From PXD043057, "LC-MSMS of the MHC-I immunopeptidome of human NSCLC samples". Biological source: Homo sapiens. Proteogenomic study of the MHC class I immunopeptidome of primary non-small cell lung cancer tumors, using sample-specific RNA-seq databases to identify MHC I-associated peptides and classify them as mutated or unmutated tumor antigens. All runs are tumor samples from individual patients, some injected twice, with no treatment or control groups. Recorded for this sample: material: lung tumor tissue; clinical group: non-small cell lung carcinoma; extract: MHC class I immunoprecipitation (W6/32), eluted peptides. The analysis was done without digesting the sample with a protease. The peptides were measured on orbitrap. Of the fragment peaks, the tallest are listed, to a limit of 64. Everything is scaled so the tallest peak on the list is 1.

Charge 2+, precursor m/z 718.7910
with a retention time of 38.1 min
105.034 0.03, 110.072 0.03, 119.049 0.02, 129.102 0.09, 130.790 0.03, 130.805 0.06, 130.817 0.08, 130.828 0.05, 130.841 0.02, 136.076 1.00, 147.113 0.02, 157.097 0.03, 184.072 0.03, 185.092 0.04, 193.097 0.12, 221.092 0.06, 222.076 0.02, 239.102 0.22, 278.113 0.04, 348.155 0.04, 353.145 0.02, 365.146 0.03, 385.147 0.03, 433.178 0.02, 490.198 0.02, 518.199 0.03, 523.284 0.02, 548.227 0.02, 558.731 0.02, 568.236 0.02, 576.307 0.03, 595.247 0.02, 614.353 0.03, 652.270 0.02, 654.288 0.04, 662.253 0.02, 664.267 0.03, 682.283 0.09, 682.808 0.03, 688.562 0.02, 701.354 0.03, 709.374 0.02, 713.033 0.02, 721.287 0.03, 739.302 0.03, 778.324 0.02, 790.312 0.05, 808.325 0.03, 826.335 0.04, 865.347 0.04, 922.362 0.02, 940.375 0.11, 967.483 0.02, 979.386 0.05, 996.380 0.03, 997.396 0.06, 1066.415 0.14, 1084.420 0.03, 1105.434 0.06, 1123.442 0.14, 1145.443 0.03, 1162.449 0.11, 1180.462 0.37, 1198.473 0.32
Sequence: SPYGGGYGSGGGSGGYG, 99%
PTMs: none; Calculated mass: 1435.5640 Da; Error: +2.4 ppm; Bonds covered: 9 of 16; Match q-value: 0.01
Annotation: 136.076 imm Y; 1180.462 b15-H2O+; 1198.473 b15+; 239.102 y2+; 1123.442 b14-H2O+; 1066.415 b13-H2O+; 940.375 b11+; 682.283 b7+; 221.092 y2-H2O+; 997.396 b12+; 979.386 b12-H2O+; 185.092 b2+; 348.155 b3+; 278.113 y3-H2O+; 826.335 b9+; 654.288 a7+; 865.347 b10-H2O+; 808.325 b9-H2O+; 365.146 internal GYGS; 157.097 a2+; 1084.420 b13+; 721.287 b8-H2O+; 739.302 b8+; 664.267 b7-H2O+; 353.145 y4+; 595.247 internal PYGGGY; 922.362 b11-H2O+